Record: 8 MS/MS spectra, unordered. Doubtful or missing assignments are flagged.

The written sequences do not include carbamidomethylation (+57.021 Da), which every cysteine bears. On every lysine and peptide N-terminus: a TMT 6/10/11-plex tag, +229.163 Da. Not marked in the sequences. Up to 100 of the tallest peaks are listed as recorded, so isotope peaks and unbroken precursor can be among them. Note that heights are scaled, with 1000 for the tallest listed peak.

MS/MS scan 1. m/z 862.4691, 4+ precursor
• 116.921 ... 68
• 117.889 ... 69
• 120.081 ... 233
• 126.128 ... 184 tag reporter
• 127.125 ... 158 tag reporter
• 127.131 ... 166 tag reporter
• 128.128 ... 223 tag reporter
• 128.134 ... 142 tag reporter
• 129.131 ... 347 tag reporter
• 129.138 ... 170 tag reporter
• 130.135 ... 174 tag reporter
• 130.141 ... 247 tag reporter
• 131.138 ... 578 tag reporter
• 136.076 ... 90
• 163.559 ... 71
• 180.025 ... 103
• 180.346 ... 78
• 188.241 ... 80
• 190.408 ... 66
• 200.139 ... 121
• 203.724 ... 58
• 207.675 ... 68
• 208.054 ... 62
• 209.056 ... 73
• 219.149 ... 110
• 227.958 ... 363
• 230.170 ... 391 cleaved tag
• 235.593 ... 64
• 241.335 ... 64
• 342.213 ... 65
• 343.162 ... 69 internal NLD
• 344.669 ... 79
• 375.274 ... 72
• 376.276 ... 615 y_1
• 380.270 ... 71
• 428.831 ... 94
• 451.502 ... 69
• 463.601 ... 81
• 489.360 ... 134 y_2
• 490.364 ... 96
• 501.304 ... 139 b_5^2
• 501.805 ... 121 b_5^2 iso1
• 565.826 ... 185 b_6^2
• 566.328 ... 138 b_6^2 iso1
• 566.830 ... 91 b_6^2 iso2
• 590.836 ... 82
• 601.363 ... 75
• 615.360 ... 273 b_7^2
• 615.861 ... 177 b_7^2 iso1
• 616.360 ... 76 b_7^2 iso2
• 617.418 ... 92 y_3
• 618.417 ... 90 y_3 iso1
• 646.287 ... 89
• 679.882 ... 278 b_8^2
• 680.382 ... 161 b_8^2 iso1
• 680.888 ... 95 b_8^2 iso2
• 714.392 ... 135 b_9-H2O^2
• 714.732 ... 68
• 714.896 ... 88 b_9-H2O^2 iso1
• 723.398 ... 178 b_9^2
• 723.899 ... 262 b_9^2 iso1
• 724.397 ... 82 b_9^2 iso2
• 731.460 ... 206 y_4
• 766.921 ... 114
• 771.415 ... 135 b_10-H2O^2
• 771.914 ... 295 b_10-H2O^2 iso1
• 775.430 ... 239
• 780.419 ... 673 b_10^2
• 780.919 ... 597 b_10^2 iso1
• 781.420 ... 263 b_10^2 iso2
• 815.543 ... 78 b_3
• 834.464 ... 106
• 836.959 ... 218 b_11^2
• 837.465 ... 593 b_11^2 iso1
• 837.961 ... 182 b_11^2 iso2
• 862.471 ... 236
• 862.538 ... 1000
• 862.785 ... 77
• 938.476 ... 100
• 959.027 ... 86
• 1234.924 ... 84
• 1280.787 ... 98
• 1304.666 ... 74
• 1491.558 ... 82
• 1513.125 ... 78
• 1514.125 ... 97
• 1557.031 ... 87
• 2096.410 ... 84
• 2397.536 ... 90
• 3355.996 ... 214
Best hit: KLDADEVESNLLENLDEDTLNQIK isolated at M+1 (probable, 95%)

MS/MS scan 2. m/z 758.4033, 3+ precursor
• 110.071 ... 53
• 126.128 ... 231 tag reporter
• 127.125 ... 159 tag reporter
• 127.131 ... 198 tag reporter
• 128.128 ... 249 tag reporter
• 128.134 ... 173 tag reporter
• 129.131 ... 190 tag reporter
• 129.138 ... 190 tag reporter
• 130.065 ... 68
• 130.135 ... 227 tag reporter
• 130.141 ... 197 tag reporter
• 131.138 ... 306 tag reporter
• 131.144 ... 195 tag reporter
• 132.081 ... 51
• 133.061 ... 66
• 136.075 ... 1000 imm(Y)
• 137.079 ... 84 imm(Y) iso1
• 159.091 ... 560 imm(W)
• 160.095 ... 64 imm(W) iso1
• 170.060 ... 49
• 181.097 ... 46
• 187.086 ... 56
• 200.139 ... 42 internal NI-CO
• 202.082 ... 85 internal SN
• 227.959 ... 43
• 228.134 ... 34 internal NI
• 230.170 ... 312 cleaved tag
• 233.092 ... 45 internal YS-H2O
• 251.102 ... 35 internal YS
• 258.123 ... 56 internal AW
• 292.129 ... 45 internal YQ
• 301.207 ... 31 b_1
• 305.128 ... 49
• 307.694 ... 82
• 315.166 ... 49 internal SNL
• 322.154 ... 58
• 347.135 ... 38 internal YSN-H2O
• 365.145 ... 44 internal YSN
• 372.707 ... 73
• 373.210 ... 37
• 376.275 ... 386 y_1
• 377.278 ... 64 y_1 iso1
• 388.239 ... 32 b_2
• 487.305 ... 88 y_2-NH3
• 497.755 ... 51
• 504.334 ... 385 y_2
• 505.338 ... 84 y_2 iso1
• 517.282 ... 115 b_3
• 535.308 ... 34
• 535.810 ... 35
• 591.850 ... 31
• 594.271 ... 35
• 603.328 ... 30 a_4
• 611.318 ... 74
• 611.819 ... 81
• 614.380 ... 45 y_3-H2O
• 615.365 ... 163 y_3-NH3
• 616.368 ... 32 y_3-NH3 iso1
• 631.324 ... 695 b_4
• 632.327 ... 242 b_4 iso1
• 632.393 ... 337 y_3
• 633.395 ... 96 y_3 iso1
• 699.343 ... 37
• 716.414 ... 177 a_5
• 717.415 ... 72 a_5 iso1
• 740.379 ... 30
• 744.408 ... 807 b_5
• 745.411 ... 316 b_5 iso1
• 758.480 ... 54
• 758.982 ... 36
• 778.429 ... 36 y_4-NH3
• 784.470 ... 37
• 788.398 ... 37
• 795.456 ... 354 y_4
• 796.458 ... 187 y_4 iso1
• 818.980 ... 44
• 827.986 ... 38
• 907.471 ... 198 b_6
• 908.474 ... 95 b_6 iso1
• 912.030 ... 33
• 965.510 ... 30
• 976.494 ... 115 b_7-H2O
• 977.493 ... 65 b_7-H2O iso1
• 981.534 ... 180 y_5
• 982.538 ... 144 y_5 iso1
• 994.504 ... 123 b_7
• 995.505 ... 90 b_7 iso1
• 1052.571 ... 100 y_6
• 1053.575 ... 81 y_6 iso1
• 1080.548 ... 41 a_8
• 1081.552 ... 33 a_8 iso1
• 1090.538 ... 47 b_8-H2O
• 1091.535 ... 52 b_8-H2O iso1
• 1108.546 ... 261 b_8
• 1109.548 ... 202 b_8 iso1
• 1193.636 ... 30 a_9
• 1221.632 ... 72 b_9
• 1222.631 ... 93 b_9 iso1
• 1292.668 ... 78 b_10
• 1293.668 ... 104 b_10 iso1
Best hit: ASENIYSNLAWYQQK (likely, 75%)

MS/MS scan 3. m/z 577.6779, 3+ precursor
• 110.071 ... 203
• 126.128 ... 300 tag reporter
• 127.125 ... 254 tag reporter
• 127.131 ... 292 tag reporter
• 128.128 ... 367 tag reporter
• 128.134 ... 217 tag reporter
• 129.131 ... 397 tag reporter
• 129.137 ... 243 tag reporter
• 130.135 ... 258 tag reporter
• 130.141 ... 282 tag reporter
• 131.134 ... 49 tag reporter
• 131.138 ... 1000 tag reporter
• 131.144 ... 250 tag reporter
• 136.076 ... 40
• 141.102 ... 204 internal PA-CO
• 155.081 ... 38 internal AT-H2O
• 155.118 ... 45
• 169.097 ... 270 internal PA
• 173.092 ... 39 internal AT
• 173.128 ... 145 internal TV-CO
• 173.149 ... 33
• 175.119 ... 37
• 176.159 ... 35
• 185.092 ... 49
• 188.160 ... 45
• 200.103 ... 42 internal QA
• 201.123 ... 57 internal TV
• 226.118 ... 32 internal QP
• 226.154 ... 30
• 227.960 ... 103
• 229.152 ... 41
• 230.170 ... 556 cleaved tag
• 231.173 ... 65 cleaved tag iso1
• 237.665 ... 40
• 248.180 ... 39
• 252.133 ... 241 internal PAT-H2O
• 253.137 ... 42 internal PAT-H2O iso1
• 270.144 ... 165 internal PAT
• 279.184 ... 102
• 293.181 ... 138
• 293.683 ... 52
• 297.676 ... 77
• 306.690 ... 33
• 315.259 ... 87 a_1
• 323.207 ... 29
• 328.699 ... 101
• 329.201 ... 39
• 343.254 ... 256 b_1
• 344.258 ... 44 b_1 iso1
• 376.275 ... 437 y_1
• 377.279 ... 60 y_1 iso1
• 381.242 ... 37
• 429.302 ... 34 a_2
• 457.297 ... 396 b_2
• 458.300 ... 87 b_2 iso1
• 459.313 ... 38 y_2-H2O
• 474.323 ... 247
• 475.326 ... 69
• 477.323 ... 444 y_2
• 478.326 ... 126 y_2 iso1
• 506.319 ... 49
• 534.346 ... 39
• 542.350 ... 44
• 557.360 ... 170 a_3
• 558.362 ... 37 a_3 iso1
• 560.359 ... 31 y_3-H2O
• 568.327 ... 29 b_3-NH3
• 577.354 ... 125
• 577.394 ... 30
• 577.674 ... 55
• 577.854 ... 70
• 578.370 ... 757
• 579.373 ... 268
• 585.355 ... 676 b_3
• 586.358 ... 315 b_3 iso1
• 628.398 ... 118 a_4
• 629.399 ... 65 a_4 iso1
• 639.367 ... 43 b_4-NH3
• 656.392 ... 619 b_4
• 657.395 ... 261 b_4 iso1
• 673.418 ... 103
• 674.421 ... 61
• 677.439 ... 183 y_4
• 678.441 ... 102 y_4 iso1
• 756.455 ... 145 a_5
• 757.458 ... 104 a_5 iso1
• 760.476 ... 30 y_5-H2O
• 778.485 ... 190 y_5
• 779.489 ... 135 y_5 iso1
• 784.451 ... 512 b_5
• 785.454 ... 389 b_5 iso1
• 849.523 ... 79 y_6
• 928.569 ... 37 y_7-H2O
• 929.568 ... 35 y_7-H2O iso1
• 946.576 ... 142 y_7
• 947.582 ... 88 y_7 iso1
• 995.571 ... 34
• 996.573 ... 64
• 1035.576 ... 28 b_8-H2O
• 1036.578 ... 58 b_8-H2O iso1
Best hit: LNQAQPATVTTK isolated at M+1 (confident, 99%)

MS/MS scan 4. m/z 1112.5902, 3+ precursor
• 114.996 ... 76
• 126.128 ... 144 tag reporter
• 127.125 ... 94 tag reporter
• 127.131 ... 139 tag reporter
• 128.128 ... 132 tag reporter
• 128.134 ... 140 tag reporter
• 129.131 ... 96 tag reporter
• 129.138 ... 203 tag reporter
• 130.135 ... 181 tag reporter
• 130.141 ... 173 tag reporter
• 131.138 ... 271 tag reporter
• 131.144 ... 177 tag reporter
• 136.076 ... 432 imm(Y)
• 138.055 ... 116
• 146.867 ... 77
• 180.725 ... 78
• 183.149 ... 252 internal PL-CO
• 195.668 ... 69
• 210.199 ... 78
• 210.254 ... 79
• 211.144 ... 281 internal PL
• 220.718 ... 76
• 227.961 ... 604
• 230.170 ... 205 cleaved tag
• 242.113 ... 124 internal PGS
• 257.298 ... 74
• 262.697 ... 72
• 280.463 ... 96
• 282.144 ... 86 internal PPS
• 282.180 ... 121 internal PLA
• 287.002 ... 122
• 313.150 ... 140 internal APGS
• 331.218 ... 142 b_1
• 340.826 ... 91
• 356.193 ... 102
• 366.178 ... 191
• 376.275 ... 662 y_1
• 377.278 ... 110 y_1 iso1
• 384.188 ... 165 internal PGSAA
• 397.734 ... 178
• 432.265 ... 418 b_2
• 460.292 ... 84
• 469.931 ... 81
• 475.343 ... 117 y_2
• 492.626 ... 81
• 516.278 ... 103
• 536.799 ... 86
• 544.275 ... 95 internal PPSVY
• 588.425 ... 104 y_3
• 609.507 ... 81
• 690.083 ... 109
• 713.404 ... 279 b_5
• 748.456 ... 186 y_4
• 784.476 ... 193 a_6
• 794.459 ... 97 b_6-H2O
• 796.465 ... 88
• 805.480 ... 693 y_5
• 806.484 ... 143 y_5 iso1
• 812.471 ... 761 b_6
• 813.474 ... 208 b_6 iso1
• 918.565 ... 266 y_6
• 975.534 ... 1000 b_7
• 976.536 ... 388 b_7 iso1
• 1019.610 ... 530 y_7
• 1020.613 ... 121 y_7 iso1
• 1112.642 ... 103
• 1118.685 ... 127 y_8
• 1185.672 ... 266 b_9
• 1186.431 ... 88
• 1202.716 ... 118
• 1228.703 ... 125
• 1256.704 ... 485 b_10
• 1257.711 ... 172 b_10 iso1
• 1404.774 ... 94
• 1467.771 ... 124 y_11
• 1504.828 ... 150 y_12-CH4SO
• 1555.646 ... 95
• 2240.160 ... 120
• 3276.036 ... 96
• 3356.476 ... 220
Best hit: TTPPSVYPLAPGSAAQTN(deam)SM(ox)VTLGCLVK (probable, 85%)

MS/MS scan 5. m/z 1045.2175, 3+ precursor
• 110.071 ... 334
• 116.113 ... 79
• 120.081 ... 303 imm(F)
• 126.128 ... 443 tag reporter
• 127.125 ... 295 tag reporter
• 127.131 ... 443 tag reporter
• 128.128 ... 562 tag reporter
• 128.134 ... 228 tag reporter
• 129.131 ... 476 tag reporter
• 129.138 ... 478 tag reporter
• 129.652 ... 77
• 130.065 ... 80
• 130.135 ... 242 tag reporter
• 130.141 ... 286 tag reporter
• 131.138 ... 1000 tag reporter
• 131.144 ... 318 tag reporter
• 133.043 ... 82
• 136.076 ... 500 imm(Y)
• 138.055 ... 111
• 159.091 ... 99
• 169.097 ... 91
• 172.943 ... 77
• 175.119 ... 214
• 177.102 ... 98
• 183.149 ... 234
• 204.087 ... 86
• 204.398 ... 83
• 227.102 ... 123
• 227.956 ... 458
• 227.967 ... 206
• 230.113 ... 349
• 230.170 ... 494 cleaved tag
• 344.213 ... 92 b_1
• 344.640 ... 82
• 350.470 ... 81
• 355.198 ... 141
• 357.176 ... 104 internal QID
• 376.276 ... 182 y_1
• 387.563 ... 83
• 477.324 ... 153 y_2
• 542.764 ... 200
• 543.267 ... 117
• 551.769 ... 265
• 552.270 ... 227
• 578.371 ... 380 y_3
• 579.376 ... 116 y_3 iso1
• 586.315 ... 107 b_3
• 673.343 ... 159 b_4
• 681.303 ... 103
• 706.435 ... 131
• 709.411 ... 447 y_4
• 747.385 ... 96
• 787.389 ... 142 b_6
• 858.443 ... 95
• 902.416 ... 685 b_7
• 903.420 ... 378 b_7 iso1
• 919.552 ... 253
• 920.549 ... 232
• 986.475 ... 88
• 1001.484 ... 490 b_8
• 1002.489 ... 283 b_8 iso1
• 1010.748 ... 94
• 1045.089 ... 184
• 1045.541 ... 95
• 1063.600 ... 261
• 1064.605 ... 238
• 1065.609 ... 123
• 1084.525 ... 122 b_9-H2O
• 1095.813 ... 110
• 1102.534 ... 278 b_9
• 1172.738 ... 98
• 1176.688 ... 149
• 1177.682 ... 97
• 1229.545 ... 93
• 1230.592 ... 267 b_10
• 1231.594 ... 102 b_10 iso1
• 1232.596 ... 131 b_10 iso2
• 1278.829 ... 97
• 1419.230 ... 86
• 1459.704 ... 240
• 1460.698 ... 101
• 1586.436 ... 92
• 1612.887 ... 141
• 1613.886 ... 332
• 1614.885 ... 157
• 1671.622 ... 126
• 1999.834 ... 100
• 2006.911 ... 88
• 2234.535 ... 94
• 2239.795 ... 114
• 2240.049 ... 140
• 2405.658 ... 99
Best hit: NNQSGGDVTQIDYIGFIGSP(ox)IMTTK isolated at M+3 (probable, 90%); or NNQSGGDVTQIDYIGFIGSPIM(ox)TTK isolated at M+3 (unlikely, 5%)
The peaks do not settle the modification site.

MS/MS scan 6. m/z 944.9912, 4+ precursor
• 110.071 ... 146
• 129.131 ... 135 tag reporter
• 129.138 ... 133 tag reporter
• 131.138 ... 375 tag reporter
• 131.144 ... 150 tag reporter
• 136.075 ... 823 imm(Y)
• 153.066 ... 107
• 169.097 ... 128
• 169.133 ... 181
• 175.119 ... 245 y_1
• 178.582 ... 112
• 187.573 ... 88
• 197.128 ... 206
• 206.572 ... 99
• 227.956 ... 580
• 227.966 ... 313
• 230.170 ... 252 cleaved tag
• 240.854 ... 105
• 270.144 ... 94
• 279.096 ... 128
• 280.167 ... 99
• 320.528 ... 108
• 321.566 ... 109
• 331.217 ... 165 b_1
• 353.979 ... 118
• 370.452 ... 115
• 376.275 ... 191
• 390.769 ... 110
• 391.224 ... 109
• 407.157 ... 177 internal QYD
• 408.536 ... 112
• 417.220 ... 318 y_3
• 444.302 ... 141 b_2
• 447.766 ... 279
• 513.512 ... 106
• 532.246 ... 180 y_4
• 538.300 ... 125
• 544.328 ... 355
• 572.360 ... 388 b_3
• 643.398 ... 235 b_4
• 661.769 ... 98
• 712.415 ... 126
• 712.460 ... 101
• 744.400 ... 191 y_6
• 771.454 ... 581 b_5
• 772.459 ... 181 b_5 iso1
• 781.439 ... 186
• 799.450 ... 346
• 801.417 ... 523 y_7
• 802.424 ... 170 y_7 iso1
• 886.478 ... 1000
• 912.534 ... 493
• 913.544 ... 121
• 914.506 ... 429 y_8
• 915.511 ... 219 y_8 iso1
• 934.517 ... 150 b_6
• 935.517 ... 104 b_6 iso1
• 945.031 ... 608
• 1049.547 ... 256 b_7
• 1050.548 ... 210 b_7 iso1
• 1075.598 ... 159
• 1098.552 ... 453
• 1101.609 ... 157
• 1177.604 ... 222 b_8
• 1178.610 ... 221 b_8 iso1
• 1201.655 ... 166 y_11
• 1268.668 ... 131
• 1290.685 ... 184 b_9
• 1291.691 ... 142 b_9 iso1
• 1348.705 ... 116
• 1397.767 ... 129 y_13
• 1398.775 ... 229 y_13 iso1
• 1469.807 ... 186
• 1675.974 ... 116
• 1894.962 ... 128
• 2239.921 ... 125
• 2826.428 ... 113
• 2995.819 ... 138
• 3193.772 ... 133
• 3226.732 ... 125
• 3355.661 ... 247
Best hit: TIQAQYDQLGGTSQVSDEGVAPVTSVIGVLDNQR isolated at M+2 (confident, 98%)

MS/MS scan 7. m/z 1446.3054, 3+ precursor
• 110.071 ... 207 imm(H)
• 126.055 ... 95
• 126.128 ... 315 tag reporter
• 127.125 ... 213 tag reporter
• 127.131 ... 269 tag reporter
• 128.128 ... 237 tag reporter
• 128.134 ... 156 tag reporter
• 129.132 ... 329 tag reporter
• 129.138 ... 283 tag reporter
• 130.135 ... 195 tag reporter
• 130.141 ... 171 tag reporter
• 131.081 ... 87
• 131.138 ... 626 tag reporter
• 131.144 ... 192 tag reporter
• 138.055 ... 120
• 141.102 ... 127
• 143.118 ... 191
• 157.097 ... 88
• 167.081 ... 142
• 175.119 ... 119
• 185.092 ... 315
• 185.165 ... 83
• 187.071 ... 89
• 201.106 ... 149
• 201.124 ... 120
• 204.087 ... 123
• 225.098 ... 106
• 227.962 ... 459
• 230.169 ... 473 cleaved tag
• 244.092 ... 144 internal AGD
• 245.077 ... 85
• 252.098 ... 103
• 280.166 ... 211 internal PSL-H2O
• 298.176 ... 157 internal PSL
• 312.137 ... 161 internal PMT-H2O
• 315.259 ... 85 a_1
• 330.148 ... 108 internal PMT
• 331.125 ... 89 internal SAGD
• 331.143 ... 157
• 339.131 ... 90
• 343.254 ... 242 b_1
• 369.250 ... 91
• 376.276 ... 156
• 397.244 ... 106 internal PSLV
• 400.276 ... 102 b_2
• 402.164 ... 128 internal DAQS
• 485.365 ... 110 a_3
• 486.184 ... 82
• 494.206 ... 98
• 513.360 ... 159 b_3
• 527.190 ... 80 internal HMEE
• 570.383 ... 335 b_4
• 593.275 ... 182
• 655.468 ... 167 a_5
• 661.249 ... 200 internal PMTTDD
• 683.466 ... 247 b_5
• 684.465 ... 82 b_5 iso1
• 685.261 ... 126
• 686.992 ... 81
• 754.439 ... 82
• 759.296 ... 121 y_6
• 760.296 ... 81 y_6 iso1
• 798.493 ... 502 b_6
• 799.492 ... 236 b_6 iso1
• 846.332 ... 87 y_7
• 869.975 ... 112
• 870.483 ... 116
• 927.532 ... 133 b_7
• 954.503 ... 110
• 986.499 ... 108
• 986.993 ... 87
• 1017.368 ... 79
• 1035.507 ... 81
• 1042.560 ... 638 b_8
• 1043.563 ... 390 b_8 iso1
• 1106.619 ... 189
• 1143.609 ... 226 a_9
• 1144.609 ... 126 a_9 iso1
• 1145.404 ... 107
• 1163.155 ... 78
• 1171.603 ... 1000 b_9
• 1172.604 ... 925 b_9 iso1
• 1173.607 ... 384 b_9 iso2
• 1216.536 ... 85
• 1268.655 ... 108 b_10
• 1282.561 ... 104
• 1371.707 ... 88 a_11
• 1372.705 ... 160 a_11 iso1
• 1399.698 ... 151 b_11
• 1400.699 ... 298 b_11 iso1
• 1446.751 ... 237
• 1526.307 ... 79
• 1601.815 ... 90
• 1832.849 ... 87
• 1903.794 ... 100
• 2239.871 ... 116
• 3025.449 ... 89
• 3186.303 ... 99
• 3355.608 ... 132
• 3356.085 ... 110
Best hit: LGLGIDEDEPMTTDDAQSAGDAPSLVEDTEDASHMEEVD isolated at M+3 (probable, 90%)

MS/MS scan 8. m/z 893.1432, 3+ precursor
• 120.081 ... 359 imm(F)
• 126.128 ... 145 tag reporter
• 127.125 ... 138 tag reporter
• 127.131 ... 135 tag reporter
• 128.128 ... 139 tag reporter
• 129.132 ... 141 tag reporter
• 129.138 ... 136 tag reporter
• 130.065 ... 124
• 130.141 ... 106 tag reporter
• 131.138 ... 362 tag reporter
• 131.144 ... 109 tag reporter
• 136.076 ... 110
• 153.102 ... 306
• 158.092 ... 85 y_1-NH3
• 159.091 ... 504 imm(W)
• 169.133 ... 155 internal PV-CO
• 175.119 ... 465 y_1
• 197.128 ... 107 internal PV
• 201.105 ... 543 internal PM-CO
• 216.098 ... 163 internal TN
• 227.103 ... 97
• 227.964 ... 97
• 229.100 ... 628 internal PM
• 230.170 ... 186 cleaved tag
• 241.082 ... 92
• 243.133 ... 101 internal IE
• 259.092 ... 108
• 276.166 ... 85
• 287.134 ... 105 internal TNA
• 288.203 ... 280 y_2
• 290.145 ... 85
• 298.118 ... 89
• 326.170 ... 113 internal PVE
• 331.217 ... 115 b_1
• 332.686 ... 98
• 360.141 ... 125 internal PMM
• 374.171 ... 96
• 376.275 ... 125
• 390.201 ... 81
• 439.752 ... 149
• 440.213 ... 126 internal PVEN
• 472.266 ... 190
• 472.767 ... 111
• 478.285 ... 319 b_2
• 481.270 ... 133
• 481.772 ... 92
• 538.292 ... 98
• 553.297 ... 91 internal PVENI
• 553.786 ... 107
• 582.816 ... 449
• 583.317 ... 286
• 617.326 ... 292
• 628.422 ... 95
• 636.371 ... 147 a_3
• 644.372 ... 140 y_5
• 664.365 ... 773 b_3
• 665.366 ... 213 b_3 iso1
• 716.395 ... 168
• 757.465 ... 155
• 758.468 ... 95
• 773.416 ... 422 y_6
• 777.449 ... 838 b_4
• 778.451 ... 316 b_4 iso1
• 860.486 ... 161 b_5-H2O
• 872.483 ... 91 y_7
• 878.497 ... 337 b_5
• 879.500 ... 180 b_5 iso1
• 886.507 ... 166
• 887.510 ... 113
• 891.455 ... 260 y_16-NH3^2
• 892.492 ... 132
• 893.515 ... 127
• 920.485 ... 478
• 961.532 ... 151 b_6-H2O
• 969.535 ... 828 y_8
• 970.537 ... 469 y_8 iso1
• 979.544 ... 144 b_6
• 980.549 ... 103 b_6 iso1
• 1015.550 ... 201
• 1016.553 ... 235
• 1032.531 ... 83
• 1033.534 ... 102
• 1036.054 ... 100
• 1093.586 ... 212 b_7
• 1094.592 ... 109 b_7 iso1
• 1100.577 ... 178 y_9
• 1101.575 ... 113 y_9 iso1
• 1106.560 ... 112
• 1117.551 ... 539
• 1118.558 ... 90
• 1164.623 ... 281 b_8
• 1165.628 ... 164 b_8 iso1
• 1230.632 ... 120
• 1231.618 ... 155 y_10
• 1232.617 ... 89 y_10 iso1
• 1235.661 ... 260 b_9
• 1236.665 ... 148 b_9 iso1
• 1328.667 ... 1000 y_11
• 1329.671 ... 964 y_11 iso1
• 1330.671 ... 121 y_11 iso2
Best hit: TFWLTTNAAIPMMPVENIEIR isolated at M+1 (confident, 99%)

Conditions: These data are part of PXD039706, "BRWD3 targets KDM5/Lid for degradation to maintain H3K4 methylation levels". Sample: Drosophila melanogaster. The sample: material: embryos; time: 18-24 h after egg laying; extract: anti-HA immunoprecipitation; mixed conditions: BRWD3-HA IP and Oregon-R control IP, 3 replicates each. The proteins were cleaved with trypsin. Mass spectrometer: Orbitrap Fusion. Fragmentation method: HCD.